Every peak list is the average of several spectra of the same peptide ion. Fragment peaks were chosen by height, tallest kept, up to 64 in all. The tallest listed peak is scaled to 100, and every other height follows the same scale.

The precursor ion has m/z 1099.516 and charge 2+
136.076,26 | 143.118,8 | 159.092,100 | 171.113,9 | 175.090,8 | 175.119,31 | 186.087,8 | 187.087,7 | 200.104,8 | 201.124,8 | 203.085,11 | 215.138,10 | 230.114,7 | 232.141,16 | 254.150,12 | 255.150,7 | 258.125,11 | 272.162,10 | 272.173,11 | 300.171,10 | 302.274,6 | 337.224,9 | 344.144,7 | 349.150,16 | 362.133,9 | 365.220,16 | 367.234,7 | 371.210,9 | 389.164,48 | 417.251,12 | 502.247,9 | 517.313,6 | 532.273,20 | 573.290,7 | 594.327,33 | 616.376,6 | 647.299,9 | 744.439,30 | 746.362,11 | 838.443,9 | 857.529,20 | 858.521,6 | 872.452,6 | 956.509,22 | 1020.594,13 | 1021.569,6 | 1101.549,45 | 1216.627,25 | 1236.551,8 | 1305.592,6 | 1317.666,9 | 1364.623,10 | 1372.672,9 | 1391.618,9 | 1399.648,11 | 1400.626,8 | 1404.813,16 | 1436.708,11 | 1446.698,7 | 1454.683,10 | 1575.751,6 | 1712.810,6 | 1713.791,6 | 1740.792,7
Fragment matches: y1 = 175.119; y3 = 417.251; y4 = 532.273; y5 = 647.299; y6 = 746.362; y8 = 956.509; y10 = 1216.627; y11 = 1317.666; y12 = 1446.698; y13 = 1575.751; y14 = 1712.810; y9-18 = 1101.549; a2 = 230.114; internal DDL = 344.144; immonium Y = 136.076; y14 isotope = 1713.791
Possible sequences:
* EQVEHEETPYPLVDDLER (99%)
Mods: none
Chemical formula: C95H144N24O36
Explained intensity: 28%
Bond coverage: 11 of 17
Protein match: tRNA (cytidine/uridine-2'-O-)-methyltransferase TrmJ (trmJ, P0AE01)
Species: Escherichia coli
Residues whose order the peaks leave open: E1-E4, P9-Y10, P11-L12, L16-E17

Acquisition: This one is from Escherichia coli. Method used for fragmentation: HCD.